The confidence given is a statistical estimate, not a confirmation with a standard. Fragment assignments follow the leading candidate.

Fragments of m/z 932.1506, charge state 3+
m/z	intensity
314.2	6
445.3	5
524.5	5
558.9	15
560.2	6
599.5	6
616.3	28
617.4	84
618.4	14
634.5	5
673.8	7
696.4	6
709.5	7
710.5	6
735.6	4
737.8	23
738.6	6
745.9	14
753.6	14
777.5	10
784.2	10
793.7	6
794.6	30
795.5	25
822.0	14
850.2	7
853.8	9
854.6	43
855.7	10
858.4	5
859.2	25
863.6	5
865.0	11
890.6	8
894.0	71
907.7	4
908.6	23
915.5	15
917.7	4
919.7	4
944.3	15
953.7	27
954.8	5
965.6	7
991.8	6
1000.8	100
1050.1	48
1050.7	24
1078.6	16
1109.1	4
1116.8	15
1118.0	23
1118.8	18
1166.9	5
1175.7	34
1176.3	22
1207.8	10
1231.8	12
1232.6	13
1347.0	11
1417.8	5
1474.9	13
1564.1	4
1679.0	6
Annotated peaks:
617.4 y5
753.6 y6
854.6 y7
953.7 y8
1116.8 y9
558.9 y9++
1231.8 y10
1347.0 y11
1417.8 y12
709.5 y12++
1474.9 y13
737.8 y13++
794.6 y14++
859.2 y15++
915.5 y16++
944.3 y17++
1000.8 y18++
1050.1 y19++
1118.0 y20++
745.9 y20+++
1175.7 y21++
784.2 y21+++
1232.6 y22++
822.0 y22+++
894.0 y24+++
445.3 b4
696.4 b6
908.6 b8
965.6 b9
1078.6 b10
1207.8 b11
1564.1 b15
1679.0 b16
599.5 y5-H2O
735.6 y6-H2O
850.2 y15-H2O++
991.8 y18-H2O++
1166.9 y21-H2O++
314.2 b3-H2O
777.5 b7-H2O
890.6 b8-H2O
865.0 y23+++ or b24-H2O+++
618.4 y5 isotope
855.7 y7 isotope
954.8 y8 isotope
First choice: DSEIDK[Label:13C(6)15N(2)]VLGLELGADDYVTK[Label:13C(6)15N(2)]PFSTR[Label:13C(6)15N(4)] (99%)
PTMs: a heavy SILAC label on K6, a heavy SILAC label on K20 and a heavy SILAC label on R25
Monoisotopic mass: 2793.4283 Da
Precursor mass error: +0.6 ppm
Explained intensity: 81%
Bonds covered: 19 of 24
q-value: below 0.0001
Observed mass: 2793.430 Da

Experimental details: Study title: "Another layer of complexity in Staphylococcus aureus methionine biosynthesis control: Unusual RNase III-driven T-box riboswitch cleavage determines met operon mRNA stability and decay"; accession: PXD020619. Sample species: Staphylococcus aureus subsp. aureus str. Newman. Cleaved with trypsin. Tandem mass spectra were obtained by CID. The fragment scans are low resolution (about ±0.5 m/z).